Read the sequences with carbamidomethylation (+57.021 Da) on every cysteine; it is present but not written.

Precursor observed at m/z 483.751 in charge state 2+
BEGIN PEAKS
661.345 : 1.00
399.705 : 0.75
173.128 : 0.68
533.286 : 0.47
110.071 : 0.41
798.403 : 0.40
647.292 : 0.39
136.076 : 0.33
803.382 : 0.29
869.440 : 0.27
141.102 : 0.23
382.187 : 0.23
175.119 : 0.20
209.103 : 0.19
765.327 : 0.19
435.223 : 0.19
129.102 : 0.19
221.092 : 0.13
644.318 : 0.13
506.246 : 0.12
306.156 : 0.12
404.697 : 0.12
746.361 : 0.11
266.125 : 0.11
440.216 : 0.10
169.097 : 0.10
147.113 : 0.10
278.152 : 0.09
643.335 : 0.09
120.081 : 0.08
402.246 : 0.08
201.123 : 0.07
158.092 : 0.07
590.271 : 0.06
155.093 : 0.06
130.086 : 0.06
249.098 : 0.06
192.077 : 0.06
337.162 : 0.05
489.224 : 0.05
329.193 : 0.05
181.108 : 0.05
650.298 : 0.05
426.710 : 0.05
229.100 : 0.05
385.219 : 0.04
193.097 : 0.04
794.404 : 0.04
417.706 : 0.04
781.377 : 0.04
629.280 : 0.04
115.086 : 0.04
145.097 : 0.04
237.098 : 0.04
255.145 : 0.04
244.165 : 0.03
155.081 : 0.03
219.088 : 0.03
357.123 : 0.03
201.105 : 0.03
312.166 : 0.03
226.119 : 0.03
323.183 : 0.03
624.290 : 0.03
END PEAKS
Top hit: PAHQMNLR
Chance of being right: 99%
Close rivals: none
Modifications: none
Theoretical neutral mass: 965.4865 Da
Protein: Fermitin family homolog 2 (FERMT2, Q96AC1)
Residues: 417-424
Organism: Homo sapiens
Observed mass: 965.487 Da
Ions assigned: 175.12 y1, 402.25 y3, 533.29 y4, 661.35 y5, 798.40 y6, 399.71 y6^2+, 869.44 y7, 435.22 y7^2+, 169.10 b2, 306.16 b3, 158.09 y1-17, 385.22 y3-17, 644.32 y5-17, 781.38 y6-17, 426.71 y7-17^2+, 141.10 a2, 181.11 int. AH-28, 209.10 int. AH, 266.13 int. HQ, 337.16 int. AHQ, 110.07 Imm-H

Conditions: The sample material stems from Homo sapiens. Conditions of this sample: clinical group: histologically normal; time: adult; material: prostate; extract: basic reversed-phase peptide fractionation; method: basic reversed-phase fractionation, LTQ Orbitrap Elite; fraction: 21. Note that fragmentation was by HCD.